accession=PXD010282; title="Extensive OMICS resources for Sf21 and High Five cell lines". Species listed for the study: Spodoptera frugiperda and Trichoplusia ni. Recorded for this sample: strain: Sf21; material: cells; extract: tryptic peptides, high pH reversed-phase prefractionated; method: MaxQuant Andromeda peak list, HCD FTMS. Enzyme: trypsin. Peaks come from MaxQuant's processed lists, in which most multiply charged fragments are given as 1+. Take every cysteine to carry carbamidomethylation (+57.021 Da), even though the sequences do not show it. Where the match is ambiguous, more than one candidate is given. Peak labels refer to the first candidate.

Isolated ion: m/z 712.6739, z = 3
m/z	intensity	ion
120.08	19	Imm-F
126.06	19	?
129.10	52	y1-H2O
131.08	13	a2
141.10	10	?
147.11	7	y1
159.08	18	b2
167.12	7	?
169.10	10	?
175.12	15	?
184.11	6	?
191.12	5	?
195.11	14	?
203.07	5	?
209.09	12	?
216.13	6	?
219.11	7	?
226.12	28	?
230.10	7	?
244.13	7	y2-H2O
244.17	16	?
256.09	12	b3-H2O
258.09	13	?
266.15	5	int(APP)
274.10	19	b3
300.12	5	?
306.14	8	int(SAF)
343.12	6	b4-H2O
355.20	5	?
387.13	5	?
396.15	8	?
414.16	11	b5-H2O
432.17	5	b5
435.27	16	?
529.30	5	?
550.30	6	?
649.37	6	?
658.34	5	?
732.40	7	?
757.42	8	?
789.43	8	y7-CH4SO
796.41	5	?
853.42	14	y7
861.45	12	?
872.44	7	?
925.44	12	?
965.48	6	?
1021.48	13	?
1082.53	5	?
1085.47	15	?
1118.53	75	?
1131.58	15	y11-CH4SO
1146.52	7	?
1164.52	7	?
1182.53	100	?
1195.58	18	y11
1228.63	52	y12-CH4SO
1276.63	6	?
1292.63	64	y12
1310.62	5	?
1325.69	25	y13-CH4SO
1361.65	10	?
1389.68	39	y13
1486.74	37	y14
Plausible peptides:
1. SADSAFAPPPPASSPPHM(+15.99)LDK (good)
Elemental formula: C94H142N24O31S; Error: +0.2 ppm; Share of listed intensity explained: 46%; Bonds covered: 9 of 20; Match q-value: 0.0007